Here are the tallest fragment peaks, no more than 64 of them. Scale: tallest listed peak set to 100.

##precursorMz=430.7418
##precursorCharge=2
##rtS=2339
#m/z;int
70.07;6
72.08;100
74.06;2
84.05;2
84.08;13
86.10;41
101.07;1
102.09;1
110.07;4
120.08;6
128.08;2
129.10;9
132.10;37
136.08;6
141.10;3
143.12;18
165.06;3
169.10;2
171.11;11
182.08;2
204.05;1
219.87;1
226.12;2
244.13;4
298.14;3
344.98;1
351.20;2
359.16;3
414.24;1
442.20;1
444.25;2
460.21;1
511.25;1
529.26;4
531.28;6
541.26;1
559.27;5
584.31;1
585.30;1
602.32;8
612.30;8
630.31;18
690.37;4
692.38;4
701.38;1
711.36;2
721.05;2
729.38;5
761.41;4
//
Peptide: VADKDTVL
Estimated probability: 95%
Calculated mass: 859.4651 Da; Precursor mass error: +4.6 ppm; Share of listed intensity explained: 78%; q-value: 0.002; Source protein: Protein disulfide-isomerase A4 (PDIA4, P13667)
Annotated peaks: imm(V) = 72.08; imm(L/I) = 86.10; y_1 = 132.10; a_2 = 143.12; b_6 = 630.31; imm(K-NH3) = 84.08; b_2 = 171.11; b_6-H2O = 612.30; a_6 = 602.32; b_7 = 729.38; internal-DK = 244.13; y_6 = 690.37; y_7 = 761.41; b_5 = 529.26; internal-DKD = 359.16; internal-KDTV = 444.25; imm(T) = 74.06; b_7-H2O = 711.36; internal-DKDT = 460.21; b_5-H2O = 511.25; a_7 = 701.38; b_4 = 414.24

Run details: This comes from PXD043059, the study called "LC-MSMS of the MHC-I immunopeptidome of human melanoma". The material is from Homo sapiens. Sample conditions: extract: MHC class I immunoprecipitated peptides. Peptides analyzed as is, no protease digest. Acquisition was done on orbitrap.